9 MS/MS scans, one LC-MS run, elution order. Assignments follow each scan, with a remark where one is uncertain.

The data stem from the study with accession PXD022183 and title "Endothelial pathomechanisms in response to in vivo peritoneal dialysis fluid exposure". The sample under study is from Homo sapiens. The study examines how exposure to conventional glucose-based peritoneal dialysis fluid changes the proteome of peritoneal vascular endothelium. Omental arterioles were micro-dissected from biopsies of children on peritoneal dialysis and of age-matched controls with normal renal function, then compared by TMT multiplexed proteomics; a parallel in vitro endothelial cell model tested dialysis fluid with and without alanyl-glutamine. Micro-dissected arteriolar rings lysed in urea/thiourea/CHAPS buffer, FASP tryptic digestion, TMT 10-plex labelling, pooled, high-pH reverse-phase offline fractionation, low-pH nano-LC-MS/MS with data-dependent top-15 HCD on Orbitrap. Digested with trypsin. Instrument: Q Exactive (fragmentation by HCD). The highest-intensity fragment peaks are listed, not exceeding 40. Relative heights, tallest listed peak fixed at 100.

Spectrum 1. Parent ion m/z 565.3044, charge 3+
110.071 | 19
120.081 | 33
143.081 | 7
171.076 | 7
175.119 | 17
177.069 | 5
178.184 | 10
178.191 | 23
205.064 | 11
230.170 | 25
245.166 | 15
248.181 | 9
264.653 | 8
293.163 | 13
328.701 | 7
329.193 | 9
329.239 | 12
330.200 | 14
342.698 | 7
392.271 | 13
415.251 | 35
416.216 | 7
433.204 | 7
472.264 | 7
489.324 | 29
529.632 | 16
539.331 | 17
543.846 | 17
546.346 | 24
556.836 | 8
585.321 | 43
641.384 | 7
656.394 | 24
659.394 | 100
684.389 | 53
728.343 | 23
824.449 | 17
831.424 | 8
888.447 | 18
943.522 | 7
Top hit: (tmt)-GQP(ox)GVM(ox)GFP(ox)GP(ox)K(tmt)
Assignment confidence: leaning
Close rivals: none found
Peak assignments: [(489.324, "y2"), (245.166, "y2^2"), (546.346, "y3"), (659.394, "y4"), (330.200, "y4^2"), (415.251, "b2"), (585.321, "b4"), (684.389, "b5"), (831.424, "b6"), (888.447, "b7"), (641.384, "y4-18"), (824.449, "b7-64"), (656.394, "a5"), (143.081, "int P(ox)G-28"), (171.076, "int P(ox)G"), (177.069, "int M(ox)G-28"), (205.064, "int M(ox)G"), (120.081, "imm. F"), (230.170, "intact tag")]

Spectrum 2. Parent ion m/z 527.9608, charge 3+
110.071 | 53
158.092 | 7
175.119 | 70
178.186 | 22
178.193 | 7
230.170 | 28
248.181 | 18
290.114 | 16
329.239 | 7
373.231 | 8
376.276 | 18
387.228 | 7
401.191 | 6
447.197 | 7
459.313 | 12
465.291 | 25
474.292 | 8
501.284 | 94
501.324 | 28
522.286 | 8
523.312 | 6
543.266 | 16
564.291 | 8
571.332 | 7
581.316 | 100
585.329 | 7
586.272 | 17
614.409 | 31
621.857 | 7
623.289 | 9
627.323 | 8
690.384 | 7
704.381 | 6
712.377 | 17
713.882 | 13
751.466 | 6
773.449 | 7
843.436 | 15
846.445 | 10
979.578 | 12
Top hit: (tmt)-VTAIHIDPATHR plus a sodium ion in place of a proton (+21.982 Da), site not determined
Assignment confidence: fairly confident
Close rivals: none found
Peak assignments: [(175.119, "y1"), (581.316, "y5"), (627.323, "y11^2"), (329.239, "b1"), (501.324, "b3"), (614.409, "b4"), (751.466, "b5"), (501.284, "b7^2"), (585.329, "b9^2"), (704.381, "b11^2"), (158.092, "y1-17"), (564.291, "y5-17"), (522.286, "p-17^3"), (110.071, "imm. H"), (230.170, "intact tag")]

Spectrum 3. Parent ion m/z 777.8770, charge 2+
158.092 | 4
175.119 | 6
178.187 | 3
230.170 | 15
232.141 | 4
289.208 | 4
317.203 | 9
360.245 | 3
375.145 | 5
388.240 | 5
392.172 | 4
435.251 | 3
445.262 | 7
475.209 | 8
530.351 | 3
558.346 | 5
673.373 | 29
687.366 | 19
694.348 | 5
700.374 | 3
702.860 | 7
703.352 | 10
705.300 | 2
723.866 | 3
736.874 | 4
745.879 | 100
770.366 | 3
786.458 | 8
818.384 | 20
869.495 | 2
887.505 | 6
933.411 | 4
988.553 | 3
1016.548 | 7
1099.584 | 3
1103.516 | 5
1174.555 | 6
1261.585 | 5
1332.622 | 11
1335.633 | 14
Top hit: (tmt)-SAGLDLTEM(ox)C(cam)GR
Assignment confidence: confident
Close rivals: none found
Mods: a TMT 6/10/11-plex tag on the N-terminus, oxidation on M9 and carbamidomethylation on C10; Precursor error: +0.9 ppm; Cleavage: one end was not made by the enzyme; Order not shown by the fragments: none
Peak assignments: [(175.119, "y1"), (232.141, "y2"), (392.172, "y3"), (317.203, "b1"), (388.240, "b2"), (445.262, "b3"), (558.346, "b4"), (673.373, "b5"), (786.458, "b6"), (887.505, "b7"), (1016.548, "b8"), (158.092, "y1-17"), (375.145, "y3-17"), (475.209, "y4-64"), (705.300, "y6-64"), (818.384, "y7-64"), (933.411, "y8-64"), (1103.516, "y10-64"), (1174.555, "y11-64"), (869.495, "b7-18"), (1099.584, "b9-64"), (289.208, "a1"), (360.245, "a2"), (530.351, "a4"), (988.553, "a8"), (745.879, "p-64^2"), (230.170, "intact tag")]

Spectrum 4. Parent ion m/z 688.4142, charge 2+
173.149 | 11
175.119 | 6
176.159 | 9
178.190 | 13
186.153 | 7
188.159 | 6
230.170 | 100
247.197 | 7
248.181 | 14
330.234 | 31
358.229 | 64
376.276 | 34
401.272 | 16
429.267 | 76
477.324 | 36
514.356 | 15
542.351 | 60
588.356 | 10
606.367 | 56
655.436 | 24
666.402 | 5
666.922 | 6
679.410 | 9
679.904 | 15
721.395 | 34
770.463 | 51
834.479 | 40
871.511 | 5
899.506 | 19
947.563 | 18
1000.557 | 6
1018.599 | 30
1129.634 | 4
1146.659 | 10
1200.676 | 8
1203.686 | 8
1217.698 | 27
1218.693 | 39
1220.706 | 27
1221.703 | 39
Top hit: (tmt)-QAILDETK(tmt)
Assignment confidence: confident
Close rivals: none found
Mods: a TMT 6/10/11-plex tag on the N-terminus and a TMT 6/10/11-plex tag on K8; Precursor error: +1.0 ppm; Cleavage: one end was not made by the enzyme; Order not shown by the fragments: none
Peak assignments: [(376.276, "y1"), (477.324, "y2"), (606.367, "y3"), (721.395, "y4"), (834.479, "y5"), (947.563, "y6"), (1018.599, "y7"), (358.229, "b1"), (429.267, "b2"), (542.351, "b3"), (655.436, "b4"), (770.463, "b5"), (899.506, "b6"), (1000.557, "b7"), (588.356, "y3-18"), (330.234, "a1"), (401.272, "a2"), (514.356, "a3"), (871.511, "a6"), (679.410, "p-18^2"), (679.904, "p-17^2"), (230.170, "intact tag")]

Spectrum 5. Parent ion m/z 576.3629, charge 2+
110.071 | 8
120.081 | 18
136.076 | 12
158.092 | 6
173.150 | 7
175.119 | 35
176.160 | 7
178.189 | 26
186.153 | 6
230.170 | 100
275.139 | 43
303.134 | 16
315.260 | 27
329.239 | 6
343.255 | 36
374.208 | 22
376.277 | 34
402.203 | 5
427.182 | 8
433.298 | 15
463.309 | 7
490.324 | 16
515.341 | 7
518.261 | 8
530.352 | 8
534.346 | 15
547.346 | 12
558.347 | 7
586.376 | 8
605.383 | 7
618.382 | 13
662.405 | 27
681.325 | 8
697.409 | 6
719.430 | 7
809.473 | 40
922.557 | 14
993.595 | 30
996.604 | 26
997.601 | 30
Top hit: (tmt)-LFGATGK(tmt)
Assignment confidence: confident
Close rivals: none found
Mods: a TMT 6/10/11-plex tag on the N-terminus and a TMT 6/10/11-plex tag on K7; Precursor error: -0.3 ppm; Cleavage: one end was not made by the enzyme; Order not shown by the fragments: none
Peak assignments: [(376.277, "y1"), (433.298, "y2"), (534.346, "y3"), (605.383, "y4"), (662.405, "y5"), (809.473, "y6"), (343.255, "b1"), (490.324, "b2"), (547.346, "b3"), (618.382, "b4"), (719.430, "b5"), (315.260, "a1"), (120.081, "imm. F"), (230.170, "intact tag")]

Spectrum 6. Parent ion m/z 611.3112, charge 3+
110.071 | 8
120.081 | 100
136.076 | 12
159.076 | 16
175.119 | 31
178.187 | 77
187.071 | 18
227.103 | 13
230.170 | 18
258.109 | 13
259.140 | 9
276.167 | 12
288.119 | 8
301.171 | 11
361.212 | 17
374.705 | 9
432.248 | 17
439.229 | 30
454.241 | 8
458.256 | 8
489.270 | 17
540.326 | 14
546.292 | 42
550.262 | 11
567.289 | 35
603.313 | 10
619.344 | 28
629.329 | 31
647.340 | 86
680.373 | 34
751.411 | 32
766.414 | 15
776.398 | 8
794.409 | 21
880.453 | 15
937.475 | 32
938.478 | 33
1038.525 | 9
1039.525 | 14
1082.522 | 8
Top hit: (tmt)-MAGGTFTGEALQYTR
Assignment confidence: confident
Close rivals: none found
Mods: a TMT 6/10/11-plex tag on the N-terminus; Precursor error: -1.1 ppm; Cleavage: one end was not made by the enzyme; Order not shown by the fragments: none
Peak assignments: [(175.119, "y1"), (276.167, "y2"), (439.229, "y3"), (567.289, "y4"), (680.373, "y5"), (751.411, "y6"), (880.453, "y7"), (937.475, "y8"), (1038.525, "y9"), (361.212, "b1"), (432.248, "b2"), (489.270, "b3"), (546.292, "b4"), (647.340, "b5"), (794.409, "b6"), (259.140, "y2-17"), (550.262, "y4-17"), (629.329, "b5-18"), (776.398, "b6-18"), (619.344, "a5"), (766.414, "a6"), (159.076, "int GT"), (187.071, "int GE"), (258.109, "int GEA"), (288.119, "int TGE"), (120.081, "imm. F"), (136.076, "imm. Y"), (230.170, "intact tag"), (938.478, "y8 13C")]

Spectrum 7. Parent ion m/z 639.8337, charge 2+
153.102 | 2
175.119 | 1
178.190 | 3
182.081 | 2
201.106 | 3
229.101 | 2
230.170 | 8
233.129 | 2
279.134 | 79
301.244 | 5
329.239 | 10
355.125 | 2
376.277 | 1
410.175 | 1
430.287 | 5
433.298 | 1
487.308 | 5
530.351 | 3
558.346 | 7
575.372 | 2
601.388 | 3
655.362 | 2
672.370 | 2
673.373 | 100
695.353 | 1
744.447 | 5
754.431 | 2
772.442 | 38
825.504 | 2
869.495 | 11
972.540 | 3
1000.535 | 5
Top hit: (tmt)-VTGADVPMPY
Assignment confidence: confident
Close rivals: none found
Mods: a TMT 6/10/11-plex tag on the N-terminus; Precursor error: -0.0 ppm; Cleavage: one end was not made by the enzyme; Order not shown by the fragments: none
Peak assignments: [(182.081, "y1"), (279.134, "y2"), (410.175, "y3"), (329.239, "b1"), (430.287, "b2"), (487.308, "b3"), (558.346, "b4"), (673.373, "b5"), (772.442, "b6"), (869.495, "b7"), (1000.535, "b8"), (655.362, "b5-18"), (754.431, "b6-18"), (301.244, "a1"), (530.351, "a4"), (744.447, "a6"), (972.540, "a8"), (201.106, "int PM-28"), (229.101, "int PM"), (230.170, "intact tag")]

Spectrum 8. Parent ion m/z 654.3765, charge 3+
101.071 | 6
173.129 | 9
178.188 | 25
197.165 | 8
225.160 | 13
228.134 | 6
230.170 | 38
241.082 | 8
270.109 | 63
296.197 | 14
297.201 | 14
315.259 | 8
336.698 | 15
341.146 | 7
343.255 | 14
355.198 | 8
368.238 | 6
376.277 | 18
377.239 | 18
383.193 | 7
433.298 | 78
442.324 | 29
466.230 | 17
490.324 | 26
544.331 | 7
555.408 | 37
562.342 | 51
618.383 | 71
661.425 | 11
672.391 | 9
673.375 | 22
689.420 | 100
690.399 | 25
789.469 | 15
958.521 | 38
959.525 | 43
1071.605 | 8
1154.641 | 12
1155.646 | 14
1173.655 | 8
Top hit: (tmt)-FLQAPGDLTVQEGK(tmt)
Assignment confidence: confident
Close rivals: none found
Mods: a TMT 6/10/11-plex tag on the N-terminus and a TMT 6/10/11-plex tag on K14; Precursor error: +2.1 ppm; Cleavage: one end was not made by the enzyme; Order not shown by the fragments: P5-D7
Peak assignments: [(376.277, "y1"), (433.298, "y2"), (562.342, "y3"), (690.399, "y4"), (789.469, "y5"), (377.239, "b1"), (490.324, "b2"), (618.383, "b3"), (689.420, "b4"), (958.521, "b7"), (1071.605, "b8"), (544.331, "y3-18"), (673.375, "y4-17"), (336.698, "y4-18^2"), (672.391, "b4-17"), (1154.641, "b9-18"), (661.425, "a4"), (228.134, "int VQ"), (270.109, "int PGD"), (341.146, "int APGD"), (383.193, "int PGDL"), (101.071, "imm. Q"), (230.170, "intact tag"), (959.525, "b7 13C"), (1155.646, "b9-18 13C")]

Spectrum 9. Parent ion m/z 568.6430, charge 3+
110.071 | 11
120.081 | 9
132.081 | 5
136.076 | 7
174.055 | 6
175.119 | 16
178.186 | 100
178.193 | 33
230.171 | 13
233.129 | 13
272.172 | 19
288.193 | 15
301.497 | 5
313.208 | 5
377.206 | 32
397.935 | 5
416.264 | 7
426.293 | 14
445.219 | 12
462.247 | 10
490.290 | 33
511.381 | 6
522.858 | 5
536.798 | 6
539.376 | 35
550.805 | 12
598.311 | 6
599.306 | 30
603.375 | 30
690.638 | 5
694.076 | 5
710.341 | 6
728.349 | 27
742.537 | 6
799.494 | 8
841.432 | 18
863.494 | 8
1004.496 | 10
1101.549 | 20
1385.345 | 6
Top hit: (tmt)-M(ox)LIPYIEHW(kyn)PR
Assignment confidence: fairly confident
Close rivals: none found
Mods: a TMT 6/10/11-plex tag on the N-terminus, oxidation on M1 and oxidation to kynurenine on W9; Precursor error: +0.2 ppm; Order not shown by the fragments: none
Peak assignments: [(175.119, "y1"), (272.172, "y2"), (462.247, "y3"), (599.306, "y4"), (728.349, "y5"), (841.432, "y6"), (1004.496, "y7"), (1101.549, "y8"), (377.206, "b1"), (490.290, "b2"), (603.375, "b3"), (863.494, "b5"), (445.219, "y3-17"), (710.341, "y5-18"), (426.293, "b2-64"), (539.376, "b3-64"), (799.494, "b5-64"), (110.071, "imm. H"), (136.076, "imm. Y"), (230.171, "intact tag")]